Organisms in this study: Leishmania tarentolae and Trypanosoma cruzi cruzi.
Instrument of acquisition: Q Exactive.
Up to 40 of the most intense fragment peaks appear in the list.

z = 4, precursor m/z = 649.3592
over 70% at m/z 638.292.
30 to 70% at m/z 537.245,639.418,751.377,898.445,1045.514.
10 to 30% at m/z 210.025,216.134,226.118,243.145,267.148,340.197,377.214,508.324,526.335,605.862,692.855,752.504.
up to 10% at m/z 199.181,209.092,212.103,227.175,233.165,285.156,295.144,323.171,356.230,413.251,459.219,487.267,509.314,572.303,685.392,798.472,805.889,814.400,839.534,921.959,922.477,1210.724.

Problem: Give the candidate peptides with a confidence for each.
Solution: GLNKLILSKQDPNKFFITC(+57.02)TTR (prob. 99%)

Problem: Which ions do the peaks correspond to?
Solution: 377.214 = y3, 537.245 = y4, 638.292 = y5, 751.377 = y6, 898.445 = y7, 1045.514 = y8, 692.855 = y11(2+), 814.400 = y13(2+), 921.959 = y15(2+), 285.156 = b3, 413.251 = b4, 526.335 = b5, 639.418 = b6, 752.504 = b7, 839.534 = b8, 1210.724 = b11, 605.862 = b11(2+), 805.889 = y13-17(2+), 267.148 = b3-18, 508.324 = b5-18, 199.181 = internal-LI-28, 212.103 = internal-PN, 216.134 = internal-SK, 227.175 = internal-LI, 243.145 = internal-NK, 295.144 = internal-FF, 340.197 = internal-PNK, 356.230 = internal-LNK, 459.219 = internal-SKQD, 487.267 = internal-PNKF

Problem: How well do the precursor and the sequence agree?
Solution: From the calculated m/z, 649.3585, an error of +1.0 ppm follows.

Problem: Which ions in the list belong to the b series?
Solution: b3, b4, b5, b6, b7, b8 and b11.